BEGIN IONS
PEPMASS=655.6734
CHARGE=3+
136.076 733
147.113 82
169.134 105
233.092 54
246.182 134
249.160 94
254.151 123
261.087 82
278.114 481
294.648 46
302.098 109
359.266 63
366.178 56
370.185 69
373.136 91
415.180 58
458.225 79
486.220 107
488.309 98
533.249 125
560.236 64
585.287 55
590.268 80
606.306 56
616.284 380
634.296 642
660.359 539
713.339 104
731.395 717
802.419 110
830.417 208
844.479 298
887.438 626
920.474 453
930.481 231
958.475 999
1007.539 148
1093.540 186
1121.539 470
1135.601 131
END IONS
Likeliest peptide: (fo)-RGQYTPVGAYLAGDEIVK, strong, 85%
Molecular formula: C88H137N23O28
Monoisotopic mass: 1964.0003 Da
Explained intensity: 81%
From protein: Pyruvate carboxylase (SMACR_05967, A0A8S8ZUM7)
Position in protein: 74-91
Organism: Sordaria macrospora
Neutral mass: 1963.998 Da
Stretches of unproven order: R1-Q3, G13-D14
Peak annotations: y1 147.113; y2 246.182; y3 359.266; y4 488.309; y6 660.359; y7 731.395; y8 844.479; y9 1007.539; y11 1135.601; b3 370.185; b4 533.249; b5 634.296; b6 2+ 366.178; b7 830.417; b8 887.438; b9 958.475; b10 1121.539; b5-H2O 616.284; b6-H2O 713.339; a7 802.419; a9 930.481; a10 1093.540; internal-PVG 254.151; internal-GDE 302.098; internal-AGDE 373.136; internal-GDEI 415.180; immonium Y 136.076

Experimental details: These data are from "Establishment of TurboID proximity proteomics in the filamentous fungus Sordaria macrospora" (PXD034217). Sampled organism(s): Sordaria macrospora. The study establishes TurboID-based proximity labeling (BioID) in the filamentous fungus Sordaria macrospora, using the STRIPAK complex interactor SCI1 as bait. Four biological replicates of a deletion strain complemented with SCI1-TurboID and four of a control strain expressing free TurboID were biotin-boosted, and biotinylated proteins were affinity-enriched and quantified label-free. Sample details: material: mycelium; medium: Sordaria Westergaard's medium with 50 nM biotin and 40 mg/L arginine; time: 4 days growth; treatment: biotin boost 10 µM, 30 min; extract: biotin affinity purification (Strep-Tactin). Proteins were cut into peptides with trypsin. Note that the instrument was Q Exactive HF. Note that fragments of known charge are reported as if singly charged.